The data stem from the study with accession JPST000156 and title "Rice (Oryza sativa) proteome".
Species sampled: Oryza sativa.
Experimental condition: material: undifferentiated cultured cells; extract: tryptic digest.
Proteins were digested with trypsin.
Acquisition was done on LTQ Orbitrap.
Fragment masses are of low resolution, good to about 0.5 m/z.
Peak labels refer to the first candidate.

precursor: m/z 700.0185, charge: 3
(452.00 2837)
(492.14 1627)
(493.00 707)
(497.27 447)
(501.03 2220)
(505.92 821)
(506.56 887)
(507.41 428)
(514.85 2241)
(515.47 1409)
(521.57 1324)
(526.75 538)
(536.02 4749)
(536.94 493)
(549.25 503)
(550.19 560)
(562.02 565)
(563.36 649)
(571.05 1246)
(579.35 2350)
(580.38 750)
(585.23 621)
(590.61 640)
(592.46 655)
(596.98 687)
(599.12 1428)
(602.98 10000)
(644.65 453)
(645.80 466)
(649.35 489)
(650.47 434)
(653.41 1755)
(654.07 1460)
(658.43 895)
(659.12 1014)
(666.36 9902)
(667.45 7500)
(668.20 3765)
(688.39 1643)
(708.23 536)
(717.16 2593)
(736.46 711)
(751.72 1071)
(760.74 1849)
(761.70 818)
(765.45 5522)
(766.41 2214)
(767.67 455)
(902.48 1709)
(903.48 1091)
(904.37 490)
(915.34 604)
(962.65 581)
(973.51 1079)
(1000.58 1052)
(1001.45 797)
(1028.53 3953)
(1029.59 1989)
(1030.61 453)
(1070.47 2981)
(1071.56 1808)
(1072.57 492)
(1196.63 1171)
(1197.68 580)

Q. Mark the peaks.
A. 602.98 (y15(3+)), 666.36 (y5), 765.45 (y6), 536.02 (y9(2+)), 1028.53 (b8), 1070.47 (y9), 452.00 (y7(2+)), 717.16 (b12(2+)), 579.35 (y4), 514.85 (b8(2+)), 766.41 (y6 13C), 1029.59 (b8 13C), 760.74 (b13(2+)), 1071.56 (y9 13C), 902.48 (y7), 599.12 (b10(2+)), 1196.63 (b10), 973.51 (y8), 658.43 (b11-H2O(2+)), 505.92 (b8-H2O(2+)), 580.38 (y4 13C), 592.46 (y10(2+)), 563.36 (b9(2+)), 915.34 (b7), 962.65 (b16(2+)), 1197.68 (b10 13C)

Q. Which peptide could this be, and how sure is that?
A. YEKRHSNIPAHVSPC(cam)FR (prob. 99%)

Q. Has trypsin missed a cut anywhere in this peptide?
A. No cut occurred after K3 and R4, so the count is 2.